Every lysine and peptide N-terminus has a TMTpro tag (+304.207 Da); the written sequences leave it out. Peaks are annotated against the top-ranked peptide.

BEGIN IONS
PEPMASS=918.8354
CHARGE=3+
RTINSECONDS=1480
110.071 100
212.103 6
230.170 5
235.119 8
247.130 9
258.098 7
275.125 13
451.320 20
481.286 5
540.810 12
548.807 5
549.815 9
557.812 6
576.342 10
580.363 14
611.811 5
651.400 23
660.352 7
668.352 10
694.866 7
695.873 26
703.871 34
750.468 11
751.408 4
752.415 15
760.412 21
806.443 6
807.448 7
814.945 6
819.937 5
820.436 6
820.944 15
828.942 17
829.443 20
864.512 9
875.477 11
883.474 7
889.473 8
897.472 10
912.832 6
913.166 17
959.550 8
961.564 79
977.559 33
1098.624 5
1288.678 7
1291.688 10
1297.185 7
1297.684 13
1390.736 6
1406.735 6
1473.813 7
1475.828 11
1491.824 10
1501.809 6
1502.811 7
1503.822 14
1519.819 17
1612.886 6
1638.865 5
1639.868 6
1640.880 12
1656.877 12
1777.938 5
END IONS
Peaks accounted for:
110.071	immonium H
212.103	int PN
235.119	int HP
247.130	int HH-CO
275.125	int HH
451.320	y1
481.286	y6(2+)
540.810	y7-H2O(2+)
549.815	y7(2+)
576.342	b2
580.363	y2
611.811	b8(2+)
651.400	y3
668.352	b9(2+)
694.866	b10-H2O(2+)
703.871	b10(2+)
750.468	y4
751.408	b11-H2O(2+)
760.412	b11(2+)
819.937	b12-H2O(2+)
820.436	b12-NH3(2+)
828.942	b12(2+)
829.443	b12(2+)+i
864.512	y5
897.472	b13(2+)
912.832	parent-H2O(3+)
913.166	parent-NH3(3+)
961.564	y6
1098.624	y7
1406.735	b10
1491.824	a11
1501.809	b11-H2O
1502.811	b11-H2O+i
1519.819	b11
1638.865	b12-H2O
1639.868	b12-H2O+i
1640.880	b12-H2O+2i
1656.877	b12
Leading candidate: RDQNYP[Oxidation]GAIAIHHPNVAEK (prob. 0.65)
Observed mass: 2753.484 Da

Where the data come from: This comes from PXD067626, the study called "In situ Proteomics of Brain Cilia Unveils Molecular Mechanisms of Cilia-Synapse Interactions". The origin of the sample is Mus musculus. Sample conditions: extract: streptavidin-enriched biotinylated proteins; fraction: fraction 4. The protease here was trypsin. Fragment ions were generated by HCD.